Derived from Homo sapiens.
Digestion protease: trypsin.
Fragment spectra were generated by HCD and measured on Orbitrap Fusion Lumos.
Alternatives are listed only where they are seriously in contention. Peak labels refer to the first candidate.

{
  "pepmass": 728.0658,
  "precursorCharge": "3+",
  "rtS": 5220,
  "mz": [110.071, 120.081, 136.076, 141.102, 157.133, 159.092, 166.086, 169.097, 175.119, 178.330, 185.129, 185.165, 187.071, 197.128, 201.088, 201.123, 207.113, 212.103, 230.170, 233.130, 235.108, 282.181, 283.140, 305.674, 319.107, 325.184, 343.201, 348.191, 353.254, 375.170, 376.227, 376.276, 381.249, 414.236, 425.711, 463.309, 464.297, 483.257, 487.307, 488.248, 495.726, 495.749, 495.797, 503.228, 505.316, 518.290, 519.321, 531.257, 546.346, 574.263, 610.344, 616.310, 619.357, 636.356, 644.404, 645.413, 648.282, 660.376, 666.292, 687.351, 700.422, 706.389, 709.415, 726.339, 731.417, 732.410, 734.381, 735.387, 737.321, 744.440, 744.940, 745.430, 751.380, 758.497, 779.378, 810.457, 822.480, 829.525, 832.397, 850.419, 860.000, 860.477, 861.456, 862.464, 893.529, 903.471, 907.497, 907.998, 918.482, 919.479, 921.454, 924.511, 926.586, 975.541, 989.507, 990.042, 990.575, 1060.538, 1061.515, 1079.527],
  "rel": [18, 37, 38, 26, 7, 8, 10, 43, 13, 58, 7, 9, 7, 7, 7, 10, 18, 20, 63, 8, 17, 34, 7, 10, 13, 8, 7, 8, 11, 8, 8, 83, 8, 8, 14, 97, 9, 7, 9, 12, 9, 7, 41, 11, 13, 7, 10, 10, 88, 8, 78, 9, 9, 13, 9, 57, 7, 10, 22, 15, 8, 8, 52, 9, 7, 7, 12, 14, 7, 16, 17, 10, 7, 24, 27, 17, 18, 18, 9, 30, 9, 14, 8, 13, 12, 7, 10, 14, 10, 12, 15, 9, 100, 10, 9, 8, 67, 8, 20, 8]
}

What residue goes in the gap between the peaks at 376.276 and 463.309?
That is a gap of 87.033, so it matches serine (S) (residue mass 87.032).

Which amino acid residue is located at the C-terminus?
K, that is, lysine.

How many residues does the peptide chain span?
19 residues.

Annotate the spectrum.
{"376.276": "y1", "463.309": "y2", "610.344": "y3", "305.674": "y3^2", "709.415": "y4", "822.480": "y5", "893.529": "y6", "990.575": "y7", "495.797": "y7^2", "235.108": "b2", "348.191": "b3", "666.292": "b6", "779.378": "b7", "850.419": "b8", "921.454": "b9", "1079.527": "b11", "546.346": "y3-64", "645.413": "y4-64", "758.497": "y5-64", "926.586": "y7-64", "648.282": "b6-18", "832.397": "b8-18", "1061.515": "b11-18", "207.113": "a2", "751.380": "a7", "282.181": "internal-ALP", "319.107": "internal-C(+57.02)SA", "343.201": "internal-SALA", "381.249": "internal-PALV", "136.076": "Imm-Y", "230.170": "tag ion"}

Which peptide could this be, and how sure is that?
{"YAIC(+57.02)SALAASALPALVM(+15.99)SK(+229.16)": "very strong, 99%"}

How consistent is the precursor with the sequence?
The deviation from the calculated m/z of 728.0653 is +0.7 ppm.

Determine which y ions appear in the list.
y1, y2, y3, y4, y5, y6 and y7.